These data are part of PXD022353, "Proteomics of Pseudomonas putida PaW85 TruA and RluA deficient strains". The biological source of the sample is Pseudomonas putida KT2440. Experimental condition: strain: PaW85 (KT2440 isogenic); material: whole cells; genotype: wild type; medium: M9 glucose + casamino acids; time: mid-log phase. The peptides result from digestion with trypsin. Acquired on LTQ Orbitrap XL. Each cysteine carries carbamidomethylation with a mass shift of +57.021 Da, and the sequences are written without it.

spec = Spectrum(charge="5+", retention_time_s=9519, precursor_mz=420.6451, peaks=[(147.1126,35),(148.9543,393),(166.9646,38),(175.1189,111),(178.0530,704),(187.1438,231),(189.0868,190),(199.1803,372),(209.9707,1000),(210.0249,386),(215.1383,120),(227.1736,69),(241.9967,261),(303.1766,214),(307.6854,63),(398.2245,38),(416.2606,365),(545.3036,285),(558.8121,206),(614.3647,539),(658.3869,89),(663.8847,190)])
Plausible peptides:
#1 SETLLKTPLHALHLELGAR - high, 90%
Error: -0.4 ppm; Matched intensity: 29%; Bonds covered: 8 of 18; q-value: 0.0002; Source protein: aminomethyltransferase (gcvT-I, Q88P67); Residues: 2-20; Taxon: Pseudomonas putida; Observed mass: 2098.189 Da
Ion assignments:
| m/z | ion |
|---|---|
| 175.1189 | y1 |
| 303.1766 | y3 |
| 416.2606 | y4 |
| 545.3036 | y5 |
| 658.3869 | y6 |
| 398.2245 | y7^2 |
| 558.8121 | y10^2 |
| 663.8847 | y12^2 |
| 189.0868 | a2 |